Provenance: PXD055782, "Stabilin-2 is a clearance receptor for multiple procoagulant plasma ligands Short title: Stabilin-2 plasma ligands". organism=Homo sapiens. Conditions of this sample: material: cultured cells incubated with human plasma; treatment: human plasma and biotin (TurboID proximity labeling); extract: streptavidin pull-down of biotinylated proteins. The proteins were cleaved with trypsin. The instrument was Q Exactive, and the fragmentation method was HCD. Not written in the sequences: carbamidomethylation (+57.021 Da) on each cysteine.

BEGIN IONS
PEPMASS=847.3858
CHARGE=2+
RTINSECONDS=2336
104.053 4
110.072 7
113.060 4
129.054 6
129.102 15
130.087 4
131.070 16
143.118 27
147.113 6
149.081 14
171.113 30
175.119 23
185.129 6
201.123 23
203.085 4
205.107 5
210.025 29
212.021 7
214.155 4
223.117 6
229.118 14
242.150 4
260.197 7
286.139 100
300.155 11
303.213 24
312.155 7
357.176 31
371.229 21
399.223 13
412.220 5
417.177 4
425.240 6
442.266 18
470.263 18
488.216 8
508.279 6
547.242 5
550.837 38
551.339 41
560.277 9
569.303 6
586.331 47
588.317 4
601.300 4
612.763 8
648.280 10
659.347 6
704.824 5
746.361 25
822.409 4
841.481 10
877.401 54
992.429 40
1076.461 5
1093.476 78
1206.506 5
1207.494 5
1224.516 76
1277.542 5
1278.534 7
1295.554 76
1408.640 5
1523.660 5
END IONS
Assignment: GLDIAMTDMCPGEKR
ID confidence: 0.99
Mods: only the fixed ones
Calculated mass: 1692.7633 Da
Share of listed intensity explained: 72%
Backbone bonds with an ion: 11 of 14
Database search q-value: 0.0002
Protein: Peptidyl-prolyl cis-trans isomerase FKBP7 (FKBP7, Q9Y680)
Location: 95-109
Taxon: Homo sapiens
Precursor neutral mass: 1692.757 Da
Ion assignments: 104.053: immonium M, 143.118: a2, 171.113: b2, 175.119: y1, 185.129: IA internal, 201.123: LD-CO internal, 203.085: AM internal, 229.118: LD internal, 286.139: b3, 300.155: DIA internal, 303.213: y2, 371.229: a4, 399.223: b4, 412.220: PGEK internal, 442.266: a5, 470.263: b5, 547.242: y9++, 569.303: y5-NH3, 586.331: y5, 601.300: b6, 612.763: y10++, 648.280: y11++, 704.824: y12++, 746.361: y6, 877.401: y7, 992.429: y8, 1093.476: y9, 1206.506: y10-H2O, 1207.494: y10-NH3, 1224.516: y10, 1277.542: y11-H2O, 1278.534: y11-NH3, 1295.554: y11, 1408.640: y12, 1523.660: y13